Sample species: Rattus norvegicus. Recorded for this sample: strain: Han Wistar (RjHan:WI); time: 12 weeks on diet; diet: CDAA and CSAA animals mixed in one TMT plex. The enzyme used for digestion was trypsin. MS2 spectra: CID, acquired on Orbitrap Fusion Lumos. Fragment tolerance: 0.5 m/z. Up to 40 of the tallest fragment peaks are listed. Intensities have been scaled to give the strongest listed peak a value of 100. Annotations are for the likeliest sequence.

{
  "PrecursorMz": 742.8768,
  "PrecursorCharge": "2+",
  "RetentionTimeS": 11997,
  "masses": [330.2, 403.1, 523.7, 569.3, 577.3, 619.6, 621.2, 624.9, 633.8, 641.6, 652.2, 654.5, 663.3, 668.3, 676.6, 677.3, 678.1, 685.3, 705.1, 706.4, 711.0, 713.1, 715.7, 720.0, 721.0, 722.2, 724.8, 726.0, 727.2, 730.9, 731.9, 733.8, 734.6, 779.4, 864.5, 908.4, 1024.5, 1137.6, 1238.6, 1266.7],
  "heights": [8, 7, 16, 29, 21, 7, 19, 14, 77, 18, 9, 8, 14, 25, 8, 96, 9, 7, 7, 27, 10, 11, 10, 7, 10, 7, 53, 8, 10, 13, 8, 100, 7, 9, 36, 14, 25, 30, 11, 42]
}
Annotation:
621.2,y5
779.4,y7
908.4,y8
577.3,b3
706.4,b4
864.5,b6
1024.5,b7
1137.6,b8
1266.7,b9
330.2,y3-H2O
1238.6,a9
733.8,parent-H2O++
Likeliest peptide: (tmt)-AYLEGTC(cam)LESL, probability 99%
Elemental formula: C62[13C]4H106N13[15N]O22S
Precursor mass error: -2.8 ppm
Bond coverage: 6 of 10
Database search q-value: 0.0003
Peptide ends: one end was not made by the enzyme